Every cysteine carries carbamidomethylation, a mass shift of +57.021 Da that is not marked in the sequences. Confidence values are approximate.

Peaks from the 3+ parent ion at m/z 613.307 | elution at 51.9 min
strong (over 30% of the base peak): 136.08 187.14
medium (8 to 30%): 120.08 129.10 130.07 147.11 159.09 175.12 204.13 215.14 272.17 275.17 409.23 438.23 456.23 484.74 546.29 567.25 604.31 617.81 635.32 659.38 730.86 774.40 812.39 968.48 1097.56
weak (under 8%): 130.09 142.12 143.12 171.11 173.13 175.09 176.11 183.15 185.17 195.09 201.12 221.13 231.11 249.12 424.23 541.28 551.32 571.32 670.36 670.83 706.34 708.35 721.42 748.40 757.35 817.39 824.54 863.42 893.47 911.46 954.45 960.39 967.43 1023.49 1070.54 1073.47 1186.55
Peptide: TIYPEHGFGN[Deamidated]GILYAGK (95%)
Molecular formula: C86H124N20O25
Calculated mass: 1836.9046 Da
Matched intensity: 49%
Bonds covered: 11 of 16
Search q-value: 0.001
Precursor neutral mass: 1836.899 Da
Annotation: 147.11 [y1], 204.13 [y2], 275.17 [y3], 438.23 [y4], 551.32 [y5], 721.42 [y7], 893.47 [y9], 1097.56 [y11], 617.81 [y12++], 730.86 [y14++], 812.39 [y15++], 215.14 [b2], 129.10 [y1-H2O], 130.09 [y1-NH3], 187.14 [a2], 143.12 [int GI-CO], 171.11 [int GI], 195.09 [int HG], 120.08 [imm(F)], 136.08 [imm(Y)]

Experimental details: Experimental condition: organism: Metallosphaera javensis and Candidatus Micrarchaeota ARM-1; material: whole cells; treatment: co-culture with symbiont ARM-1. The enzyme used for digestion was trypsin. The instrument was Orbitrap Exploris 480, and the fragmentation method was HCD.